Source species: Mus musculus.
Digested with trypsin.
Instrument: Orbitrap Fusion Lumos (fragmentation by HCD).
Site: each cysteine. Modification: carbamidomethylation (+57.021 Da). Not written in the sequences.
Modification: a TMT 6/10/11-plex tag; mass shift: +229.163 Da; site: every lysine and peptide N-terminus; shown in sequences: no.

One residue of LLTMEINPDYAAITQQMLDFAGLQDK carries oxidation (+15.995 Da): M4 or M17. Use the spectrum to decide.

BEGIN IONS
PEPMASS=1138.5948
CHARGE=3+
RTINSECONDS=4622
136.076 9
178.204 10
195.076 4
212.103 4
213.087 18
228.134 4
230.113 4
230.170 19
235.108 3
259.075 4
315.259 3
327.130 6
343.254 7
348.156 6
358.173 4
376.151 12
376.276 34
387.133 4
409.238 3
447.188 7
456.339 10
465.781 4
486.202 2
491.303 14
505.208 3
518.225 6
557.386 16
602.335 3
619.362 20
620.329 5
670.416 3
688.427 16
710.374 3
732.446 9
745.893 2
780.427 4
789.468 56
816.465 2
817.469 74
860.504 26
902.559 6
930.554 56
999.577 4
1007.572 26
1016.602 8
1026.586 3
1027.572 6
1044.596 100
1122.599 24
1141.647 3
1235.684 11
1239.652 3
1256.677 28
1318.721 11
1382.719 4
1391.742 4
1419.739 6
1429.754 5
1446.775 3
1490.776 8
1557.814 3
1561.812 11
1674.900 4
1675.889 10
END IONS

The modified site is M17, giving LLTMEINPDYAAITQQM(ox)LDFAGLQDK. The fragment evidence, b5 at 817.469, b6 at 930.554 and b7 at 1044.596, agrees with M17 but not with M4.

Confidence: 99%
Annotation:
- y1, 376.276
- y2, 491.303
- y3, 619.362
- y4, 732.446
- y5, 789.468
- y6, 860.504
- y7, 1007.572
- y8, 1122.599
- y9, 1235.684
- y10, 1382.719
- b1, 343.254
- b2, 456.339
- b3, 557.386
- b4, 688.427
- b5, 817.469
- b6, 930.554
- b7, 1044.596
- b8, 1141.647
- b9, 1256.677
- b10, 1419.739
- b11, 1490.776
- b12, 1561.812
- b13, 1674.900
- y3-17, 602.335
- y10-64, 1318.721
- y11-64, 1446.775
- y13-64, 1675.889
- b4-18, 670.416
- b7-18, 1026.586
- b7-17, 1027.572
- b9-17, 1239.652
- a1, 315.259
- a6, 902.559
- a7, 1016.602
- a10, 1391.742
- NP internal, 212.103
- PD internal, 213.087
- IN internal, 228.134
- TQ internal, 230.113
- YA internal, 235.108
- NPD internal, 327.130
- TQQ internal, 358.173
- PDY internal, 376.151
- PDYA internal, 447.188
- TQQM(ox) internal, 505.208
- PDYAA internal, 518.225
- imm. Y, 136.076
- cleaved tag, 230.170